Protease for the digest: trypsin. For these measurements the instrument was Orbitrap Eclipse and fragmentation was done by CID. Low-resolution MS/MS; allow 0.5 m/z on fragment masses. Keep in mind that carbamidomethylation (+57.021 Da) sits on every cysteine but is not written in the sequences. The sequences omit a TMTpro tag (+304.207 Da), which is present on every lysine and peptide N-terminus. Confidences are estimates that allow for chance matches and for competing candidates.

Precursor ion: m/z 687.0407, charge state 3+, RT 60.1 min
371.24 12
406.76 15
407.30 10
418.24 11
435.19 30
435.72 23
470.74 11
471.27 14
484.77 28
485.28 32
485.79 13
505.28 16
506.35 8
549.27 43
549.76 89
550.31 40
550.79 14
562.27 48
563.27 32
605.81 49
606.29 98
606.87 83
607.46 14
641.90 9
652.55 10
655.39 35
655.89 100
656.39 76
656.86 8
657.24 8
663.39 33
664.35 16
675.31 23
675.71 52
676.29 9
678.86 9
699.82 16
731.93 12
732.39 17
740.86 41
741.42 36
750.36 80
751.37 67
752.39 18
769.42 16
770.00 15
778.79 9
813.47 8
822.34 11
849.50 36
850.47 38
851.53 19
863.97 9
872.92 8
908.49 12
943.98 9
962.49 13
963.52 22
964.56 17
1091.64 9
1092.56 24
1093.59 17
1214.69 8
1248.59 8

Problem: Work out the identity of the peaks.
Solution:
b4++	371.24
b5++	406.76
y4	418.24
b6++	435.19
b7++	485.28
y5	505.28
b8++	549.76
y6	562.27
b9++	606.29
b10++	655.39
y7	663.39
y7 M+1	664.35
y8-H2O	732.39
b4	741.42
y8	750.36
y17++ or y9	849.50
y10	962.49
y11	1091.64

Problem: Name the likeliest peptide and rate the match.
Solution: GLHEAGVELVSTGSTAAR
How sure: 99%

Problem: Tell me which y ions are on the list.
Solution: y4, y5, y6, y7, y8, y10 and y11.

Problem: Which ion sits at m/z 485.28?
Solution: m/z 485.28 represents b7++, namely the first 7 residues (GLHEAGV), charge 2+.

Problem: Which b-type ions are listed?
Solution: b4, b5, b6, b7, b8, b9 and b10.

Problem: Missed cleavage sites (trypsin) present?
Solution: Missed cleavages: none.